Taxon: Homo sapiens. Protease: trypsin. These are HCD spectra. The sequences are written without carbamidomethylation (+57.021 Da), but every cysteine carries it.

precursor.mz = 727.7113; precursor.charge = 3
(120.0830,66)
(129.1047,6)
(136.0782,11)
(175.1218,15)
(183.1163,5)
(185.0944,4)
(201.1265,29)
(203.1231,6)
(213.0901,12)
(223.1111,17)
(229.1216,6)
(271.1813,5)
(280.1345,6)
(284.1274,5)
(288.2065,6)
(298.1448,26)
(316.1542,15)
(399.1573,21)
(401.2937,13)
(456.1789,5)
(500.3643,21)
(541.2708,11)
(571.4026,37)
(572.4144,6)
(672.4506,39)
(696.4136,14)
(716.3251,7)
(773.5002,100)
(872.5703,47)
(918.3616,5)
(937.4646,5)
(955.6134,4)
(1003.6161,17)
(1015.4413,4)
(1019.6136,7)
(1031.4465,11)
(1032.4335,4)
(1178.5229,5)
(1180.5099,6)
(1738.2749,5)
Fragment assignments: 175.1218 (y(1)), 288.2065 (y(2)), 401.2937 (y(3)), 500.3643 (y(4)), 571.4026 (y(5)), 672.4506 (y(6)), 773.5002 (y(7)), 872.5703 (y(8)), 1003.6161 (y(9)), 229.1216 (b(2)), 316.1542 (b(3)), 918.3616 (b(9)), 1031.4465 (b(10)), 1178.5229 (b(11)), 271.1813 (y(2)-NH3), 298.1448 (b(3)-H2O), 201.1265 (a(2)), 185.0944 (int PD-CO), 213.0901 (int PD), 284.1274 (int PDA), 399.1573 (int PDAD), 456.1789 (int PDADG), 120.0830 (immonium F)
Sequence: EVSM[+15.9949]PDADGLFMVTTAVIIR
Confidence in the match: probable, 90%
Modifications: oxidation on M4
Calculated monoisotopic mass: 2180.0857 Da
Precursor mass error: +12.1 ppm
Intensity explained: 80%
Cleavages seen: 13 of 19
Observed mass: 2180.112 Da